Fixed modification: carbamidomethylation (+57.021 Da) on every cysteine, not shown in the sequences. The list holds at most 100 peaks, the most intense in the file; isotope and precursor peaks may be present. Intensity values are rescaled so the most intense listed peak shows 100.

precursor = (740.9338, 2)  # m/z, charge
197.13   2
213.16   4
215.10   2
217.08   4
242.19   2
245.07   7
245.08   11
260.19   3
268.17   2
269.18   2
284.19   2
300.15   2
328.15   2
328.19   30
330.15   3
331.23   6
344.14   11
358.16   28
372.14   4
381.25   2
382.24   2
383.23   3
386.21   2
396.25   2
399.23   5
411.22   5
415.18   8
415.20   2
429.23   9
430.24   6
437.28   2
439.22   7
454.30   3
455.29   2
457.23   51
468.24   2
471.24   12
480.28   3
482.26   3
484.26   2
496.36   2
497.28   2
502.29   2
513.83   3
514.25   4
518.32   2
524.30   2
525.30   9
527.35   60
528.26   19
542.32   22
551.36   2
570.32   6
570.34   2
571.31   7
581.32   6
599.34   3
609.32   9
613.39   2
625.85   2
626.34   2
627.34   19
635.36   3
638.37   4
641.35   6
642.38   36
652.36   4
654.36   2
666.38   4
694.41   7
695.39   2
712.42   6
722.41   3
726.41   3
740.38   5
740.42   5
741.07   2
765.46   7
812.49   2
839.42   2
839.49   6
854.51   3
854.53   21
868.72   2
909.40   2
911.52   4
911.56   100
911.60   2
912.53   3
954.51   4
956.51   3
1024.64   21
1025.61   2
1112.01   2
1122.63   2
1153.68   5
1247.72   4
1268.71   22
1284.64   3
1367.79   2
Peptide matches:
- LVDELGLVDPVALK, high, 99%
Elemental formula: C68H117N15O21
Monoisotopic mass: 1479.8548 Da
Intensity explained: 69%
Bonds covered: 10 of 13
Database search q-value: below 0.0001
Protein: S-adenosylmethionine-dependent methyltransferase related protein (flmE, A0A0H3CB26)
Assigned peaks: 911.56 y(9) | 527.35 y(5) | 457.23 b(4) | 642.38 y(6) | 328.19 b(3) | 358.16 internal-DEL | 1268.71 y(12) | 542.32 a(5) | 854.53 y(8) | 1024.64 y(10) | 627.34 b(6) | 245.08 internal-DE | 344.14 internal-VDE | 609.32 b(6)-H2O | 429.23 a(4) | 415.18 internal-DELG | 439.22 b(4)-H2O | 570.32 b(5) | 331.23 y(3) | 839.49 b(8) | 1153.68 y(11) | 213.16 b(2) | 217.08 internal-DE-CO | 954.51 b(9) | 260.19 y(2) | 722.41 b(7)-H2O | 599.34 a(6) | 1367.79 y(13) | 197.13 internal-PV | 381.25 internal-PVAL | 242.19 y(2)-H2O | 268.17 internal-PVA | 626.34 y(12)-NH3++ | 284.19 internal-LGL | 625.85 y(12)-H2O++

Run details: Species: Caulobacter vibrioides NA1000. The protease here was trypsin. Mass spectrometer used: timsTOF Pro.